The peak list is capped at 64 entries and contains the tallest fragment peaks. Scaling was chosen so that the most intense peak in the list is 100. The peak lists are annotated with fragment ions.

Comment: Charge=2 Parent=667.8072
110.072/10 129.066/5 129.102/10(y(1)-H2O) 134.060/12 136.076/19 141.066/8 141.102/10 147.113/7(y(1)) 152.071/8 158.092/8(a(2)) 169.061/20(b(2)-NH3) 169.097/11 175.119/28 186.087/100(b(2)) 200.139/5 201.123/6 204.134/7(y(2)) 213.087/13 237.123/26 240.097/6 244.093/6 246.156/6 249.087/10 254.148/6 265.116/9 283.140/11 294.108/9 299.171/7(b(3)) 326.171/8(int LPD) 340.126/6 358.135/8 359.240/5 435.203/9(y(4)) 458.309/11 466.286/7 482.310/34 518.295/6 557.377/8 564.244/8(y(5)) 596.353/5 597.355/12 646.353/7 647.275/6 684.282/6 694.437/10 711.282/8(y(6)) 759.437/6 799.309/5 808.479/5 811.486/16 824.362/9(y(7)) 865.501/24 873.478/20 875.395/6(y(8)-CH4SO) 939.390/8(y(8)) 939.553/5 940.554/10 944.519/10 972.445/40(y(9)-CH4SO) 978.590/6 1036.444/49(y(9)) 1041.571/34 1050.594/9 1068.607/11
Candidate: ANLPDIM[Oxidation]EC[Carbamidomethyl]AGK, probability 0.99
Modified residues: oxidation on M7 and carbamidomethylation on C9; Mass error: -0.6 ppm; Explained intensity: 37%; Cleavages seen: 9 of 11; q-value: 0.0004; Measured neutral mass: 1333.600 Da

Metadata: Species in the dataset: Spodoptera frugiperda and Trichoplusia ni. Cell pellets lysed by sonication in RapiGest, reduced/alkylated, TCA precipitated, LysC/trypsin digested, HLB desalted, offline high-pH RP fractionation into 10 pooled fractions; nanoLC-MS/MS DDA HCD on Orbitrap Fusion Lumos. Recorded for this sample: strain: Sf21; material: cells; extract: tryptic peptides, high pH reversed-phase prefractionated; method: MaxQuant Andromeda peak list, HCD FTMS. Digestion protease: trypsin. Note that fragments of known charge are reported as if singly charged.